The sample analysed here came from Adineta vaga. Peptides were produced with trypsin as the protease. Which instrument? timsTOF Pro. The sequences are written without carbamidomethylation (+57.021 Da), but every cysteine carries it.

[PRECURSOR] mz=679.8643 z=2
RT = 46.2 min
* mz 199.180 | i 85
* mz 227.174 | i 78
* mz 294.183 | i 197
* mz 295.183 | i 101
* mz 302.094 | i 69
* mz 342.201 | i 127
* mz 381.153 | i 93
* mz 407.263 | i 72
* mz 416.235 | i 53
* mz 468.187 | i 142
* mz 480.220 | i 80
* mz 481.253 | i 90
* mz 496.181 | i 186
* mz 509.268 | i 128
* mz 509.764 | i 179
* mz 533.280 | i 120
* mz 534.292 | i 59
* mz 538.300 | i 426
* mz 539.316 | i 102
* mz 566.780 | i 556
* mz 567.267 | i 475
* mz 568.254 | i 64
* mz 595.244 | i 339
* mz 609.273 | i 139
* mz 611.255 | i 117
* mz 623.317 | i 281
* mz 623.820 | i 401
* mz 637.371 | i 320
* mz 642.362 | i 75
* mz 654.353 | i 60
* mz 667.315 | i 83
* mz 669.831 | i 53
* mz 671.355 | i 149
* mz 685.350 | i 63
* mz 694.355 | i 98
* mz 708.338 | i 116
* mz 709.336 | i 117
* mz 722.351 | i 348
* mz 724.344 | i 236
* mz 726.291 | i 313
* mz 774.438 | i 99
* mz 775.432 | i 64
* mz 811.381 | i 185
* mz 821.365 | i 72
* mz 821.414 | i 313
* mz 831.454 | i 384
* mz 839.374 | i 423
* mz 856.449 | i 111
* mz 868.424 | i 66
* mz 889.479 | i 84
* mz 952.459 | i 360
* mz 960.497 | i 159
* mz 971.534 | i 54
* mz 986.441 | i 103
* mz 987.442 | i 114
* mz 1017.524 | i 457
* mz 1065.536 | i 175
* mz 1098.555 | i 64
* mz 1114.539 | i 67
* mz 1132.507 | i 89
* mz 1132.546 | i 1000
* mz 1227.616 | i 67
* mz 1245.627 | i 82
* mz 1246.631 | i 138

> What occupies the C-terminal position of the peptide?
Residue: lysine (K).

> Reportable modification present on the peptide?
No modifications to list.

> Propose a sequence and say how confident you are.
IIDGEGHVMIFK
Estimated confidence: near certain
Runners-up: none

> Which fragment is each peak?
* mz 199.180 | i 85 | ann a2
* mz 227.174 | i 78 | ann b2
* mz 294.183 | i 197 | ann y2
* mz 295.183 | i 101 | ann ?
* mz 302.094 | i 69 | ann ?
* mz 342.201 | i 127 | ann b3
* mz 381.153 | i 93 | ann internal-GEGH
* mz 407.263 | i 72 | ann y3
* mz 416.235 | i 53 | ann y7^2
* mz 468.187 | i 142 | ann ?
* mz 480.220 | i 80 | ann ?
* mz 481.253 | i 90 | ann ?
* mz 496.181 | i 186 | ann ?
* mz 509.268 | i 128 | ann y9^2
* mz 509.764 | i 179 | ann ?
* mz 533.280 | i 120 | ann b10^2
* mz 534.292 | i 59 | ann ?
* mz 538.300 | i 426 | ann y4
* mz 539.316 | i 102 | ann ?
* mz 566.780 | i 556 | ann y10^2
* mz 567.267 | i 475 | ann b6-H2O
* mz 568.254 | i 64 | ann ?
* mz 595.244 | i 339 | ann ?
* mz 609.273 | i 139 | ann ?
* mz 611.255 | i 117 | ann ?
* mz 623.317 | i 281 | ann y11^2
* mz 623.820 | i 401 | ann y11^2+i
* mz 637.371 | i 320 | ann y5
* mz 642.362 | i 75 | ann ?
* mz 654.353 | i 60 | ann ?
* mz 667.315 | i 83 | ann ?
* mz 669.831 | i 53 | ann ?
* mz 671.355 | i 149 | ann p-NH3^2
* mz 685.350 | i 63 | ann ?
* mz 694.355 | i 98 | ann a7
* mz 708.338 | i 116 | ann ?
* mz 709.336 | i 117 | ann ?
* mz 722.351 | i 348 | ann b7
* mz 724.344 | i 236 | ann ?
* mz 726.291 | i 313 | ann ?
* mz 774.438 | i 99 | ann y6
* mz 775.432 | i 64 | ann ?
* mz 811.381 | i 185 | ann ?
* mz 821.365 | i 72 | ann ?
* mz 821.414 | i 313 | ann b8
* mz 831.454 | i 384 | ann y7
* mz 839.374 | i 423 | ann ?
* mz 856.449 | i 111 | ann ?
* mz 868.424 | i 66 | ann ?
* mz 889.479 | i 84 | ann ?
* mz 952.459 | i 360 | ann b9
* mz 960.497 | i 159 | ann y8
* mz 971.534 | i 54 | ann ?
* mz 986.441 | i 103 | ann ?
* mz 987.442 | i 114 | ann ?
* mz 1017.524 | i 457 | ann y9
* mz 1065.536 | i 175 | ann b10
* mz 1098.555 | i 64 | ann ?
* mz 1114.539 | i 67 | ann y10-H2O
* mz 1132.507 | i 89 | ann ?
* mz 1132.546 | i 1000 | ann y10
* mz 1227.616 | i 67 | ann y11-H2O
* mz 1245.627 | i 82 | ann y11
* mz 1246.631 | i 138 | ann ?

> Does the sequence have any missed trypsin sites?
Missed cleavages: none.

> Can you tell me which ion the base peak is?
m/z 1132.546 is due to y10, that is, the last 10 residues (DGEGHVMIFK), charge 1+.